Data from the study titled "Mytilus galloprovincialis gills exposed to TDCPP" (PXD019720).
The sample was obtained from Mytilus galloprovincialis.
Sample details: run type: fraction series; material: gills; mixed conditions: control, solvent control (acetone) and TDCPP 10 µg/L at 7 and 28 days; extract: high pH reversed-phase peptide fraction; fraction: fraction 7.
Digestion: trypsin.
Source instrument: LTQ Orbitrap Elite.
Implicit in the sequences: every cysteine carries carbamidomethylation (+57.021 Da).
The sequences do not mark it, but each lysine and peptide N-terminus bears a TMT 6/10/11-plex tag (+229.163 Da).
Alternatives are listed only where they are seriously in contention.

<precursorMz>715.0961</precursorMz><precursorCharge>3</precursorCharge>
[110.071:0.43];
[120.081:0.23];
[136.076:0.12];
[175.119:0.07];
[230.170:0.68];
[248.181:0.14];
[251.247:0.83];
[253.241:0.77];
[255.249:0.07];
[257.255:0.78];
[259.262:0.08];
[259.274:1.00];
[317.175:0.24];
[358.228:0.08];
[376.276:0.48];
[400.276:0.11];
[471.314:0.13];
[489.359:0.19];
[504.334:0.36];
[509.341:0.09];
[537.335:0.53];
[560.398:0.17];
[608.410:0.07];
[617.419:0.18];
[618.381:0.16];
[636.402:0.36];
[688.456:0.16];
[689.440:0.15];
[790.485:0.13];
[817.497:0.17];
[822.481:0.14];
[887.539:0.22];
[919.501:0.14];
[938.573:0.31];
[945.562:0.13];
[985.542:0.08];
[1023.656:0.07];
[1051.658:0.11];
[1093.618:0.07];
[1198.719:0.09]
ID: KTYSIFQEAIQK
Confidence: confident
Chemical formula: C91[13C]12H166N19[15N]3O26
Calculated mass: 2142.2657 Da
Precursor error: +0.3 ppm
Cleavages seen: 8 of 11
Organism: Mytilus galloprovincialis
What each peak is:
[110.071:0.43] = n/a;
[120.081:0.23] = Imm-F;
[136.076:0.12] = Imm-Y;
[175.119:0.07] = n/a;
[230.170:0.68] = tag ion;
[248.181:0.14] = n/a;
[251.247:0.83] = n/a;
[253.241:0.77] = n/a;
[255.249:0.07] = n/a;
[257.255:0.78] = n/a;
[259.262:0.08] = n/a;
[259.274:1.00] = n/a;
[317.175:0.24] = n/a;
[358.228:0.08] = n/a;
[376.276:0.48] = y1;
[400.276:0.11] = n/a;
[471.314:0.13] = n/a;
[489.359:0.19] = n/a;
[504.334:0.36] = y2;
[509.341:0.09] = n/a;
[537.335:0.53] = n/a;
[560.398:0.17] = n/a;
[608.410:0.07] = n/a;
[617.419:0.18] = y3;
[618.381:0.16] = n/a;
[636.402:0.36] = n/a;
[688.456:0.16] = y4;
[689.440:0.15] = n/a;
[790.485:0.13] = n/a;
[817.497:0.17] = y5;
[822.481:0.14] = n/a;
[887.539:0.22] = n/a;
[919.501:0.14] = n/a;
[938.573:0.31] = b4;
[945.562:0.13] = y6;
[985.542:0.08] = n/a;
[1023.656:0.07] = a5;
[1051.658:0.11] = b5;
[1093.618:0.07] = n/a;
[1198.719:0.09] = b6
Probable co-eluting peptide: GLHVWYTGNPTEALK (3+, m/z 715.40): b2 400.276, y2 489.359, b3 537.335, y3 560.398, b4 636.402, y4 689.440, y5 790.485, b5 822.481, y6 887.539, b6 985.542